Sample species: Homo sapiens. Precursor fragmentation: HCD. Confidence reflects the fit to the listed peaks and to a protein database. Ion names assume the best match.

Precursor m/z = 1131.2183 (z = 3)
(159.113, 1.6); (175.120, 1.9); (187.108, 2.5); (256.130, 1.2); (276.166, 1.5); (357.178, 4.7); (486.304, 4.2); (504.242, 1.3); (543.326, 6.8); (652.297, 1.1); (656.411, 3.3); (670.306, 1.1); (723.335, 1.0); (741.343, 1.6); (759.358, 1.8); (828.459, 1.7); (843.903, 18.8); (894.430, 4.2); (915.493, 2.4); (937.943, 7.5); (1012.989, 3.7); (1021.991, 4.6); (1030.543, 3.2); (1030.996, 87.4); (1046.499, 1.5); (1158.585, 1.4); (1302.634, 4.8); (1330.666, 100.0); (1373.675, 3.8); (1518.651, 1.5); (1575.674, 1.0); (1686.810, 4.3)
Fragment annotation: 175.120 -> y1 +R, 276.166 -> y2 +T, 486.304 -> y4 +PL, 543.326 -> y5 +G, 656.411 -> y6 +L, 828.459 -> y8 +GD, 915.493 -> y9 +S, 1158.585 -> y11 +QD, 1302.634 -> y13 +GS, 1373.675 -> y14 +A, 1686.810 -> y17 +PSE, 843.903 -> y17++, 894.430 -> y18++ +T, 937.943 -> y19++ +S, 1030.996 -> y21++ +SV, 1021.991 -> y21-H2O++, 159.113 -> int SV-CO, 187.108 -> int SV
Proposed peptide: (+43.01)-YLVPTPMSPSSKSVSTPSEAGSQDSGDLGPLTR
Confidence: highly likely, 90%
Also possible: -
Share of listed intensity explained: 57%
Backbone bonds with an ion: 14 of 32
Source protein: Cytoplasmic dynein 1 intermediate chain 1 (DYNC1I1, O14576)
Organism: Homo sapiens
Measured neutral mass: 3390.633 Da
Residues the ladder does not order: Y1-K12, S13-V14, P17-E19, G21-S22, Q23-D24, G26-D27, P30-L31